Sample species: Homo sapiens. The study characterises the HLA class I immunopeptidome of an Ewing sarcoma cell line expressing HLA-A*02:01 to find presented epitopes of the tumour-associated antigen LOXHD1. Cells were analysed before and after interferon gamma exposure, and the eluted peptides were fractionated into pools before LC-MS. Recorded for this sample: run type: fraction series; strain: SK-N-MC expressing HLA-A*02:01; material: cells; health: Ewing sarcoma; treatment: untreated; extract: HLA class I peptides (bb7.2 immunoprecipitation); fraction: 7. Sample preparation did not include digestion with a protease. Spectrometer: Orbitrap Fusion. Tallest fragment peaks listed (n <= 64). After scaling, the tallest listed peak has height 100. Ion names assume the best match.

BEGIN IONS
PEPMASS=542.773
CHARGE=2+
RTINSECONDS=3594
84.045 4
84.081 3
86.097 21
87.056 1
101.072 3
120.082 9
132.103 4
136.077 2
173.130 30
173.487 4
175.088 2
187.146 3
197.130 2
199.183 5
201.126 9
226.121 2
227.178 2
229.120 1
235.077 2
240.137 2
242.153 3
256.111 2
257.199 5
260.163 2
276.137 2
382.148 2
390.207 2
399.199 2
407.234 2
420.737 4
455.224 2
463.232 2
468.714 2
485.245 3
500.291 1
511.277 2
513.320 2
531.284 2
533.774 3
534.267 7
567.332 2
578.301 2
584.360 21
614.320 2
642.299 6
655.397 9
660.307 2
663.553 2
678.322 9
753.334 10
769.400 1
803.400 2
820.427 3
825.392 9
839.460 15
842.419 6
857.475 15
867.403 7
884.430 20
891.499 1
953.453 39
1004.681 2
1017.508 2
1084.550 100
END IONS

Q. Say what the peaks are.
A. [(132.103, "y(1) +L"), (260.163, "y(2) +Q"), (407.234, "y(3) +F"), (769.400, "y(6) +KSM[Oxidation]"), (884.430, "y(7) +D"), (201.126, "b(2) +SL"), (531.284, "b(5) +DKS"), (678.322, "b(6) +M[Oxidation]"), (825.392, "b(7) +F"), (953.453, "b(8) +Q"), (242.153, "y(2)-H2O"), (390.207, "y(3)-NH3"), (820.427, "y(7)-CH4SO"), (867.403, "y(7)-NH3"), (614.320, "b(6)-CH4SO"), (660.307, "b(6)-H2O"), (468.714, "b(8)-NH3++"), (173.130, "a(2)"), (533.774, "precursor-H2O++"), (534.267, "precursor-NH3++"), (1084.550, "precursor"), (229.120, "internal LD"), (235.077, "internal SM[Oxidation]"), (276.137, "internal FQ"), (382.148, "internal SM[Oxidation]F"), (84.045, "Q-NH3 immonium"), (84.081, "K-NH3 immonium"), (86.097, "L/I immonium"), (101.072, "Q immonium"), (120.082, "F immonium")]

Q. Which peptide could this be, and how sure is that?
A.
  SLDKSM[Oxidation]FQL | confident, 99%

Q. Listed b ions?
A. b2, b5, b6, b7 and b8.

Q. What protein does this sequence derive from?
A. AP-4 complex accessory subunit RUSC2 (RUSC2, Q8N2Y8), residues 1411 to 1419.

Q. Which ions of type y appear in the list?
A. y1, y2, y3, y6 and y7.